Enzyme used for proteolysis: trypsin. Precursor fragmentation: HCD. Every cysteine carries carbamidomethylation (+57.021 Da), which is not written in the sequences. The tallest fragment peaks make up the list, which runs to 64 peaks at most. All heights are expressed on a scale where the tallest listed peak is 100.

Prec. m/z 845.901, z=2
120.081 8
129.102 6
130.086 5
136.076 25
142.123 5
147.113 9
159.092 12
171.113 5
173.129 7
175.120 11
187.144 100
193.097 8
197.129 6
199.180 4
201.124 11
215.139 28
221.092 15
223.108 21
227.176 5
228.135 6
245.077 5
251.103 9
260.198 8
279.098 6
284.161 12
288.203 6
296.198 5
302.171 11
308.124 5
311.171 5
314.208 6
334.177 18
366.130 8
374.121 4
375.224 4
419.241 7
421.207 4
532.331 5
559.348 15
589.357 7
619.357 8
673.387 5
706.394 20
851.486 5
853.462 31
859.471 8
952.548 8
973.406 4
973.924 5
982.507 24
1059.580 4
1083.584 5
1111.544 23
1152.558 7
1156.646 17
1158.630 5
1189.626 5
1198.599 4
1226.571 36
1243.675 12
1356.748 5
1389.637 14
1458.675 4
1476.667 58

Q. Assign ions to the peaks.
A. y1 at 175.120 | y2 at 288.203 | y3 at 419.241 | y4 at 532.331 | y5 at 619.357 | y6 at 706.394 | y7 at 853.462 | y8 at 982.507 | y9 at 1111.544 | y10 at 1226.571 | y11 at 1389.637 | y12 at 1476.667 | b2 at 215.139 | b3 at 302.171 | b2-18 at 197.129 | b3-18 at 284.161 | a2 at 187.144 | int. IS-28 at 173.129 | int. IS at 201.124 | int. SY-28 at 223.108 | int. DE at 245.077 | int. SY at 251.103 | int. YD at 279.098 | int. SYD at 366.130 | int. DEE at 374.121 | imm F at 120.081 | imm Y at 136.076

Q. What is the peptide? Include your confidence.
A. TISYDEEFSSLMLR (high, 90%)

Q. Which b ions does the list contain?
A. b2 and b3.

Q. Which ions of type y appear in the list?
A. y1, y2, y3, y4, y5, y6, y7, y8, y9, y10, y11 and y12.

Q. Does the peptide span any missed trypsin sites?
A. Zero missed sites.